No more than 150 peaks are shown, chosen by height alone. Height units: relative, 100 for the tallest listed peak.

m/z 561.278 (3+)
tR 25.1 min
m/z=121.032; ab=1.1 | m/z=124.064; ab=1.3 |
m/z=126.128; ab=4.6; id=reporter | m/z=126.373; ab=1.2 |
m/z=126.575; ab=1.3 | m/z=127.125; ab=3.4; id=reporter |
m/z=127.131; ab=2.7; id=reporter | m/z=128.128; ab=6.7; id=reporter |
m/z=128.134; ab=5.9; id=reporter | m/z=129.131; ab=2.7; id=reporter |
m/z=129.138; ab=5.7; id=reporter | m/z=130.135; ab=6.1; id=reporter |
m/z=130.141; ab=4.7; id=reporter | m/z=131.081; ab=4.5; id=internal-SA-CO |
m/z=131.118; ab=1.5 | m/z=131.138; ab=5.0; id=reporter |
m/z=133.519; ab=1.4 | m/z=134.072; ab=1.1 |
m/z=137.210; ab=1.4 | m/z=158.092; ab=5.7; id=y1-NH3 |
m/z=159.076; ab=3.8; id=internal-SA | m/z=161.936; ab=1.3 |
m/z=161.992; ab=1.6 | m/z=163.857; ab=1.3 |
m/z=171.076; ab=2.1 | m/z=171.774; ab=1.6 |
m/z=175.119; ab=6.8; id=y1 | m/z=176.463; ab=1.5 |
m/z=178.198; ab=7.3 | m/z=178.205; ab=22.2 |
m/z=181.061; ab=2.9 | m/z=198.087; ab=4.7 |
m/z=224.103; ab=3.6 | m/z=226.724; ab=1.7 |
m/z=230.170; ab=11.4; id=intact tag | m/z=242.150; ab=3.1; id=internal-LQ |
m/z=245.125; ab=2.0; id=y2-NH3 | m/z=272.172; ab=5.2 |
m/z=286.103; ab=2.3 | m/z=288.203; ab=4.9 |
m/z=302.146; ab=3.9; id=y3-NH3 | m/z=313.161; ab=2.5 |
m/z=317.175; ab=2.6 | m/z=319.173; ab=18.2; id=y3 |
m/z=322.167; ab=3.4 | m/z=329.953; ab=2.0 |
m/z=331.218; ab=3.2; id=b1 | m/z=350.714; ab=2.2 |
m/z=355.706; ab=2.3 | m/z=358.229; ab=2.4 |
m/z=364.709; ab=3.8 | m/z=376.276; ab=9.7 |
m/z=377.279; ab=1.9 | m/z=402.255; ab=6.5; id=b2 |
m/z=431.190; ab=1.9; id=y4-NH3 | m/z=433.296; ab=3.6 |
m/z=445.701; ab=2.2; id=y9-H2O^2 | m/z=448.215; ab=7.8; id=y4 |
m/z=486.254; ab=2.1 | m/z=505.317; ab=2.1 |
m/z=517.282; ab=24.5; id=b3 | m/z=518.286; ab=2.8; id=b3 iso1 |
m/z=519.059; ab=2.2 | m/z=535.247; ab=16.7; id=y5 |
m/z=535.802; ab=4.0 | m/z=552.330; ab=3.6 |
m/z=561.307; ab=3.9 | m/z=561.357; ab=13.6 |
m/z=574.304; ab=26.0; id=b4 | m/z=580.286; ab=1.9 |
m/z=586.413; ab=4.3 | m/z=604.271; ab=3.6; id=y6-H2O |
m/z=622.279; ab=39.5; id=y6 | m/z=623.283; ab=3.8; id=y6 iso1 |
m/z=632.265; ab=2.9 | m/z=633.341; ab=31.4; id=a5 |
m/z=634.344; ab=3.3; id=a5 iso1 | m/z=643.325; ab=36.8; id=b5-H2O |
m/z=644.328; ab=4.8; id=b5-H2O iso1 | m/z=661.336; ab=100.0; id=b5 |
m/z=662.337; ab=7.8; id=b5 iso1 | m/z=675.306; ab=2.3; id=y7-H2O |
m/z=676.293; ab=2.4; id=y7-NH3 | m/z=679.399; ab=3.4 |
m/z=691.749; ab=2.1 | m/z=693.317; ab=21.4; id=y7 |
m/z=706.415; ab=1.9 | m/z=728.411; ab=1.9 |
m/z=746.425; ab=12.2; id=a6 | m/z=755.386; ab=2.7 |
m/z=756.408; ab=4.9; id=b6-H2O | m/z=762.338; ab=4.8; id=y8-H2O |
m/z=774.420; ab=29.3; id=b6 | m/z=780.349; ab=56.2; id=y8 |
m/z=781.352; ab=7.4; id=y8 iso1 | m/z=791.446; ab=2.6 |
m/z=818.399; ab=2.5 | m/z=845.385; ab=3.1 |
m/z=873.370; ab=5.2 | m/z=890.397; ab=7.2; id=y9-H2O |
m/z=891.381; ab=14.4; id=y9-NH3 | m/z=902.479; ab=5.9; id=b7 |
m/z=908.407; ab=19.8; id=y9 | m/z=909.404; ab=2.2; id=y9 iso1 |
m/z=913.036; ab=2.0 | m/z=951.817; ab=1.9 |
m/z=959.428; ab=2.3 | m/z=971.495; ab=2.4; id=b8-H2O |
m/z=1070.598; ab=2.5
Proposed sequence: (tmt)-TADGSLQSASSEGSR (0.99)
Modifications: a TMT 6/10/11-plex tag on the N-terminus | Elemental formula: C63[13C]4H113N20[15N]O29 | Calculated mass: 1680.8118 Da | Cleavages seen: 13 of 14 | Source protein: Fragile X messenger ribonucleoprotein 1 (Fmr1, P35922) | Species: Mus musculus

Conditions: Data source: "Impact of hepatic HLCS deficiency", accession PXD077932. Sample source (organism): Mus musculus. The sample: run type: fraction series; material: liver; genotype: Hlcs floxed; time: 24 h fasted; tmt mix: eGFP-injected control and iCre-injected Hlcs liver knockout; fraction: 3. Proteolysis was carried out with trypsin. Fragmentation: HCD; instrument: Orbitrap Fusion Lumos.